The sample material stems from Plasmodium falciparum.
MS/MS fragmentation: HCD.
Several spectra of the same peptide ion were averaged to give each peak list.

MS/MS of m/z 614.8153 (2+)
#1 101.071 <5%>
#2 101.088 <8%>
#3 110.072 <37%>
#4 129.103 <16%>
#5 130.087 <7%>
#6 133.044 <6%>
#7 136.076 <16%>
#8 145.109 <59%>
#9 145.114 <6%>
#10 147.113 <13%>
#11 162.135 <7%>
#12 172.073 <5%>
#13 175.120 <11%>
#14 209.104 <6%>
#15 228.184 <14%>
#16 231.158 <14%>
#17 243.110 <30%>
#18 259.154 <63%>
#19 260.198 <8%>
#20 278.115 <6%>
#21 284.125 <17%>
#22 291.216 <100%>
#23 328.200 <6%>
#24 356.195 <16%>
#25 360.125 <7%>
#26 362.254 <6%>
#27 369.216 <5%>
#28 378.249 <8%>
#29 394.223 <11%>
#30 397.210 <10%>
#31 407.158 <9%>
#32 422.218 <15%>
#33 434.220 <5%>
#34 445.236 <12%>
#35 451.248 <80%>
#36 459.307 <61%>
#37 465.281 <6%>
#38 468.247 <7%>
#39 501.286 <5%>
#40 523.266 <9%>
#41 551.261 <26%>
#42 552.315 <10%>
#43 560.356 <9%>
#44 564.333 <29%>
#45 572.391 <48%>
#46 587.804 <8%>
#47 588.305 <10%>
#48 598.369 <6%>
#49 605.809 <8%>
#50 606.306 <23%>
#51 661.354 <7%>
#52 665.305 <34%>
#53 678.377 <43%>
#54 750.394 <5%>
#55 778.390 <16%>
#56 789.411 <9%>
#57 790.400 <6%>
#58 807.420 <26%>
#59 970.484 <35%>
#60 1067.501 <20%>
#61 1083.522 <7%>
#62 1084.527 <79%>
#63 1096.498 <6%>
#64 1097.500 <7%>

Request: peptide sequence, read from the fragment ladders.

The neutral mass calculated from the precursor m/z 614.8153 and charge 2+ is 1227.616 Da.

With water plus a proton (19.018) as the starting point, the y ladder from the C-terminus reads:
y1 291.216: +272.198 = K(+144.10)
y? 451.248: +160.032 = possibly C + G
y? 564.333: +113.085 = L/I
y? 678.377: +114.044 = N
y? 807.420: +129.043 = E
y? 970.484: +163.064 = Y
MH+ exceeds the last y ion by 258.14, corresponding to N with the terminal +144.10

b ions read from the N-terminal end; the starting point is a proton (1.007):
b1 259.154: +258.147 = N with the terminal +144.10
b2 422.218: +163.064 = Y
b3 551.261: +129.043 = E
b4 665.305: +114.044 = N
b5 778.390: +113.085 = L/I
Final b -> MH+ less water: 432.22 = unidentified residues

Partial sequence: [iTRAQ4plex]-NYENL[gap 160.032]K[iTRAQ4plex]. L = Leu or Ile.

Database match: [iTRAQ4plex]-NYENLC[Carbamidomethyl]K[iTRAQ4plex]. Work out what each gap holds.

The gap of 160.032 is C[Carbamidomethyl], calculated 160.031.
Peptide mass: 1227.616 Da (calculated).

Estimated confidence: high
Ion assignments: imm. C(cam) at 133.04; imm. Y at 136.08; tag ion at 145.11; a1 at 231.16; b1 at 259.15; y1 at 291.22; a2 at 394.22; internal-YEN at 407.16; b2 at 422.22; y2-NH3 at 434.22; y2 at 451.25; a3 at 523.27; b3 at 551.26; y3 at 564.33; parent-H2O++ at 605.81; parent-NH3++ at 606.31; y4-NH3 at 661.35; b4 at 665.31; y4 at 678.38; a5 at 750.39; b5 at 778.39; y5-H2O at 789.41; y5-NH3 at 790.40; y5 at 807.42; y6 at 970.48